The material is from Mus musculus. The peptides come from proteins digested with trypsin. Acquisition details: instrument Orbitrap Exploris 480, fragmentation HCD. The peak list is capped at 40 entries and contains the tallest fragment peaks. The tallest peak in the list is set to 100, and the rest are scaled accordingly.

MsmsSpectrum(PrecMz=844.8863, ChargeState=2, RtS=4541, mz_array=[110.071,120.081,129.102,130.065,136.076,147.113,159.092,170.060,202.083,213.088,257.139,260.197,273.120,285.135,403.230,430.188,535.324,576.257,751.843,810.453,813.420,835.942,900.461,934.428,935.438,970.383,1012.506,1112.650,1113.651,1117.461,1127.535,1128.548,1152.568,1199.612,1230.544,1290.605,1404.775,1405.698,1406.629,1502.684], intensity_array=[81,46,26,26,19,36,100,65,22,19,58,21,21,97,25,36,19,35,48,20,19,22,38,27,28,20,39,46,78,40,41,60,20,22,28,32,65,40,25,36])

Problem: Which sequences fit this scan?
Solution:
1) WPDYDSDFQAGFIK: 99%

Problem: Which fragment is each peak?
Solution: 120.08: immonium F, 129.10: y1-H2O, 136.08: immonium Y, 147.11: y1, 159.09: immonium W, 260.20: y2, 535.32: y5, 751.84: y13^2, 810.45: y7, 1012.51: y9, 1127.54: y10, 1290.61: y11, 1502.68: y13

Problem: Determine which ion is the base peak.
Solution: The signal at m/z 159.092 corresponds to immonium W, namely the immonium ion of tryptophan.

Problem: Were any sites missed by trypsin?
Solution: Zero.

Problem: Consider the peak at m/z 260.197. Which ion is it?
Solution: The peak at m/z 260.197 is the ion y2, which here means the last 2 residues (IK), charge 1+.